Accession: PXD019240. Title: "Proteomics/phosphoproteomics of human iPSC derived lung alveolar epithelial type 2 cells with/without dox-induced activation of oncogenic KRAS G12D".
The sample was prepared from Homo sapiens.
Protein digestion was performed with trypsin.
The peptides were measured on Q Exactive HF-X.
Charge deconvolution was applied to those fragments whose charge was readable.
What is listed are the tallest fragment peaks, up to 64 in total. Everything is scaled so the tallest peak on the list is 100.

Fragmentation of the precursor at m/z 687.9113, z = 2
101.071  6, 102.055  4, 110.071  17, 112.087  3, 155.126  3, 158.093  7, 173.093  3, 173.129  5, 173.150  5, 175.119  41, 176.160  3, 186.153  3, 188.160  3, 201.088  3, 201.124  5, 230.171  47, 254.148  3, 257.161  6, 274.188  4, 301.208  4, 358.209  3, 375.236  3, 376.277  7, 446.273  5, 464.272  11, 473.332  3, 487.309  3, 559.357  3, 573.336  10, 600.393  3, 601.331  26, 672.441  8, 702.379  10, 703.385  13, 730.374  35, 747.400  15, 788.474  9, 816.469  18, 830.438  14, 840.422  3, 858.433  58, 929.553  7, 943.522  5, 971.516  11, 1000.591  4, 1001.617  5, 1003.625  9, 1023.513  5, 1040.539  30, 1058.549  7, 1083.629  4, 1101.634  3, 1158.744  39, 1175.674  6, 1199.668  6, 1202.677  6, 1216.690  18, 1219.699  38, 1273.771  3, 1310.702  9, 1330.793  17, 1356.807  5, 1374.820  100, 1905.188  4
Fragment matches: 175.119: y1 +R, 274.188: y2 +V, 375.236: y3 +T, 446.273: y4 +A, 559.357: y5 +I, 672.441: y6 +L, 1158.744: y8 +K(+229.16)E, 1273.771: y9 +D, 703.385: b4, 816.469: b5 +L, 929.553: b6 +I, 1000.591: b7 +A, 1101.634: b8 +T, 158.093: y1-NH3, 257.161: y2-NH3, 358.209: y3-NH3, 1083.629: b8-H2O, 788.474: a5, 1374.820: precursor, 600.393: internal K(+229.16)EL, 102.055: E immonium, 112.087: R-NH3 immonium, 230.171: intact tag
Candidate peptides: {"TDK(+229.16)ELIATVR": 0.99}
Mods: a TMT 6/10/11-plex tag on K3 | Elemental formula: C57[13C]4H108N15[15N]O19 | Precursor error: -0.1 ppm | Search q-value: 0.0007 | From protein: Flotillin-2 (FLOT2, Q14254) | Taxon: Homo sapiens | Order taken from the database: K3-E4